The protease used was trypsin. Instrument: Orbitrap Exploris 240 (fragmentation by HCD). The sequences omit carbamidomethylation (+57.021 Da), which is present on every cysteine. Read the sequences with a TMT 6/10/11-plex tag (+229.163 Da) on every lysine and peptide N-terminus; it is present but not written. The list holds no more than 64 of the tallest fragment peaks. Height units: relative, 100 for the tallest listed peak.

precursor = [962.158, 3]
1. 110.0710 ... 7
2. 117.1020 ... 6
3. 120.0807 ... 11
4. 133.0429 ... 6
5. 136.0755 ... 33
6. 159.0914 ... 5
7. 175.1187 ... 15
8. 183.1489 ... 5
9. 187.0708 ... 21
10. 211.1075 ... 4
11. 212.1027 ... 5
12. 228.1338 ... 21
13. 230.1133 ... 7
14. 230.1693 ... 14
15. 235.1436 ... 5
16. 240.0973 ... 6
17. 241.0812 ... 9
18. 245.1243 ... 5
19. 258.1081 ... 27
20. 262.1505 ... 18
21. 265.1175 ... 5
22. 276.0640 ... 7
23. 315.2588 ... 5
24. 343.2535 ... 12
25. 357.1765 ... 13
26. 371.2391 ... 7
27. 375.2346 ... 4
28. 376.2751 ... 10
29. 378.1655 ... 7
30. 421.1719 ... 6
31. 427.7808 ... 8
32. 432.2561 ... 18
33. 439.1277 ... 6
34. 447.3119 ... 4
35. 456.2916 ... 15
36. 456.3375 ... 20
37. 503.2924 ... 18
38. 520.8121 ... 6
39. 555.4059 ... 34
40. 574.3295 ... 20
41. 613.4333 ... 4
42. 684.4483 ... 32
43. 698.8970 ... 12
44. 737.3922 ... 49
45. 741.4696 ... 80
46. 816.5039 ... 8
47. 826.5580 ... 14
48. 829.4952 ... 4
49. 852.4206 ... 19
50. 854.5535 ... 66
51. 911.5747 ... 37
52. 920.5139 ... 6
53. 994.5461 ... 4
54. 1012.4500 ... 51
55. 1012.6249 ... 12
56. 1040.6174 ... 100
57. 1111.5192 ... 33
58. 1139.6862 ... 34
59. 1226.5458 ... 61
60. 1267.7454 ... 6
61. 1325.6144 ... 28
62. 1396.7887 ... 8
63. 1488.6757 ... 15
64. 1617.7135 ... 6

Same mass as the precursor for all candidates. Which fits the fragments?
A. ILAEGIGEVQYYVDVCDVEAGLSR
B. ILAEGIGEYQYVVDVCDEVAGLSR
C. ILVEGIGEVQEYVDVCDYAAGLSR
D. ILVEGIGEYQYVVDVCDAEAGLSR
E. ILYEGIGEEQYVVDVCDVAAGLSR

Final answer: C, ILVEGIGEVQEYVDVCDYAAGLSR. Series b and y, matched ions: 7 for A, 7 for B, 25 for C, 13 for D and 8 for E.

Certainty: 0.99
Annotated peaks: 133.04 imm(C(cam)) | 136.08 imm(Y) | 175.12 y1 | 187.07 internal EG | 228.13 internal VQ | 230.11 internal QE-CO | 230.17 tag ion | 240.10 internal QE-H2O | 245.12 y2-NH3 | 258.11 internal QE | 262.15 y2 | 276.06 internal CD | 315.26 a1 | 343.25 b1 | 357.18 internal EVQ | 375.23 y3 | 378.17 internal YVD | 421.17 internal QEY | 432.26 y4 | 439.13 internal CDY | 456.34 b2 | 503.29 y5 | 555.41 b3 | 574.33 y6 | 684.45 b4 | 737.39 y7 | 741.47 b5 | 826.56 a6 | 852.42 y8 | 854.55 b6 | 911.57 b7 | 1012.45 y9 | 1012.62 a8 | 1040.62 b8 | 1111.52 y10 | 1139.69 b9 | 1226.55 y11 | 1267.75 b10 | 1325.61 y12 | 1396.79 b11 | 1488.68 y13 | 1617.71 y14